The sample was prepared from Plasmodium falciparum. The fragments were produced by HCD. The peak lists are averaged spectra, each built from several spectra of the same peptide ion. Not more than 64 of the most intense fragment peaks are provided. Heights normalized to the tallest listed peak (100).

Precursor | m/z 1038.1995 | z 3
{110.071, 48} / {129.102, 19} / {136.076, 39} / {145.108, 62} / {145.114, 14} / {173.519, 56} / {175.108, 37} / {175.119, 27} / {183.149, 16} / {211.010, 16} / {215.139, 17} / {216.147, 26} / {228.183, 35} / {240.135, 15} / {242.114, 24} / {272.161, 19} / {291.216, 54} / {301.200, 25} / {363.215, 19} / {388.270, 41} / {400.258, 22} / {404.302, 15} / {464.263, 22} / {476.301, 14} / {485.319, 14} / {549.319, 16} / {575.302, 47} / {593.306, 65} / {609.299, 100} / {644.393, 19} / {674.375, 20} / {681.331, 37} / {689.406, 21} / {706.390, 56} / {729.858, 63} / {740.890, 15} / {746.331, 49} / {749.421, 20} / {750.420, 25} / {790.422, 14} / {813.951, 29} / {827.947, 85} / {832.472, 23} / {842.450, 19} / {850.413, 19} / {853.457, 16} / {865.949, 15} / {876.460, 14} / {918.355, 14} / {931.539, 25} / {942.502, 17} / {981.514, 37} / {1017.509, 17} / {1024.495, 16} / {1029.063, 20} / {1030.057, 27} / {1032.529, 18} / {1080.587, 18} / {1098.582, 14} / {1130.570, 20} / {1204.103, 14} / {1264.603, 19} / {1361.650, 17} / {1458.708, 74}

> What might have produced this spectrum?
(+144.10)-AFTELFQVAC(+57.02)AK(+144.10)PPPLGLC(+57.02)DYPSSR (0.99)

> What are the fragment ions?
136.076 (imm Y); 145.108 (cleaved tag); 175.119 (y1); 216.147 (b1); 363.215 (b2); 464.263 (b3); 575.302 (int AC(+57.02)AK(+144.10)); 593.306 (b4); 609.299 (y5); 681.331 (y12^2+); 706.390 (b5); 729.858 (y13^2+); 827.947 (b12^2+); 853.457 (b6); 865.949 (y14^2+); 981.514 (b7); 1030.057 (b16^2+); 1032.529 (precursor-NH3^3+); 1080.587 (b8); 1130.570 (y19^2+); 1204.103 (y20^2+); 1264.603 (y11); 1361.650 (y12); 1458.708 (y13)